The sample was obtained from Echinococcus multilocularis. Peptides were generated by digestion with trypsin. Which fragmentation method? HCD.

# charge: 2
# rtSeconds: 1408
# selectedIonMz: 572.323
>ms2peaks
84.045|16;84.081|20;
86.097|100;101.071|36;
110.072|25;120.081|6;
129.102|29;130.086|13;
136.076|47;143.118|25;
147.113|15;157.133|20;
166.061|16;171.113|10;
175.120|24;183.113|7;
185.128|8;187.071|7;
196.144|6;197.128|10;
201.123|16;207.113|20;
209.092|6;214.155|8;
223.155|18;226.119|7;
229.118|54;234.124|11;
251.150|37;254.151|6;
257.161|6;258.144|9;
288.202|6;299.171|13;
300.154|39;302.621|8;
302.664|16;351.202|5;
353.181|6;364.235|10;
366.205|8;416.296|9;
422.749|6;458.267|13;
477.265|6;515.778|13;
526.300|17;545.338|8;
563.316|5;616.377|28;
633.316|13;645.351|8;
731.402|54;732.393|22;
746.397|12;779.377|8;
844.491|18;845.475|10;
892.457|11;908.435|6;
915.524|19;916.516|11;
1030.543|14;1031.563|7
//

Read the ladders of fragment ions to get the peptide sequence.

The precursor's neutral mass is 1142.631 Da, given m/z 572.323 and charge 2+.

y series, read from the C-terminus, starting from water plus a proton (19.018):
y1 175.120: +156.102 = R
y2 288.202: +113.082 = L/I
y3 416.296: +128.094 = K
y4 545.338: +129.042 = E
y5 616.377: +71.039 = A
y6 731.402: +115.025 = D
y7 844.491: +113.089 = L/I
y8 915.524: +71.033 = A
y9 1030.543: +115.019 = D
Subtract the last y ion from the whole peptide (MH+): 113.10 = L/I

b fragments, read from the N-terminus, starting with one proton (1.007):
b2 229.118: +228.111 = possibly D + L/I, or E + V, or M + P (order not shown)
b3 300.154: +71.036 = A

We match the spectrum to IDAIDAEKLR, calculated mass 1142.630 Da. The masses do not tell L from I, so that choice is not read from the ladders.

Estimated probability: 99%
Assignments:
ion	m/z
L/I immonium	86.097
b2	229.118
y6	731.402
b3	300.154
y5	616.377
y1	175.120
AI-CO internal	157.133
K-NH3 immonium	84.081
y8	915.524
y7	844.491
a2	201.123
E-H2O immonium	84.045
y9	1030.543
y9²⁺	515.778
y8²⁺	458.267
EK internal	258.144
y3	416.296
AI internal	185.128
y6²⁺	366.205
y4	545.338
DA internal	187.071
y2	288.202
y7²⁺	422.749
parent-H2O²⁺	563.316